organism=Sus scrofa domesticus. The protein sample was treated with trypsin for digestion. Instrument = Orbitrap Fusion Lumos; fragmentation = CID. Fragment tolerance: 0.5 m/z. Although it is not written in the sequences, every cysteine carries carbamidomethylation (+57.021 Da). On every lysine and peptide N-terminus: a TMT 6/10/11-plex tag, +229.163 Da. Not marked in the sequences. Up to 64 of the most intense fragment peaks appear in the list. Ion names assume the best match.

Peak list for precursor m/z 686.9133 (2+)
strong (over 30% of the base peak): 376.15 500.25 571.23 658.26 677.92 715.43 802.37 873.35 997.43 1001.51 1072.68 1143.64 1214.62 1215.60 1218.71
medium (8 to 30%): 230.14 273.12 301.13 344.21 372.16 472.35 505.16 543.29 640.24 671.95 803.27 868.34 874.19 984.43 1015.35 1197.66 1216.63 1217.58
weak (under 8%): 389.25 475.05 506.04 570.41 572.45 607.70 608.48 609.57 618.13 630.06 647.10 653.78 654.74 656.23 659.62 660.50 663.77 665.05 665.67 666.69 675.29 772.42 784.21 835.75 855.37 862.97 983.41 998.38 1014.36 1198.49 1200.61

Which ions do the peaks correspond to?
376.15 (y1) | 505.16 (y2) | 715.43 (y4) | 802.37 (y5) | 873.35 (y6) | 1001.51 (y7) | 1072.68 (y8) | 301.13 (b1) | 372.16 (b2) | 500.25 (b3) | 571.23 (b4) | 658.26 (b5) | 868.34 (b7) | 997.43 (b8) | 855.37 (y6-H2O) | 983.41 (y7-H2O) | 984.43 (y7-NH3) | 640.24 (b5-H2O) | 273.12 (a1) | 344.21 (a2) | 472.35 (a3) | 543.29 (a4) | 677.92 (precursor-H2O²⁺) | 506.04 (y2 13C) | 803.27 (y5 13C) | 874.19 (y6 13C) | 998.38 (b8 13C)

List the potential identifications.
1. AAQASPLEK: confident, 99%

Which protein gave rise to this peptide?
Transaldolase (TALDO1, Q29593), residues 278 to 286 (other genes whose proteins hold it: 3).

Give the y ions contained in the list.
y1, y2, y4, y5, y6, y7 and y8.

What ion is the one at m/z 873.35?
The annotation at m/z 873.35 is y6, which stands for the last 6 residues (ASPLEK), charge 1+.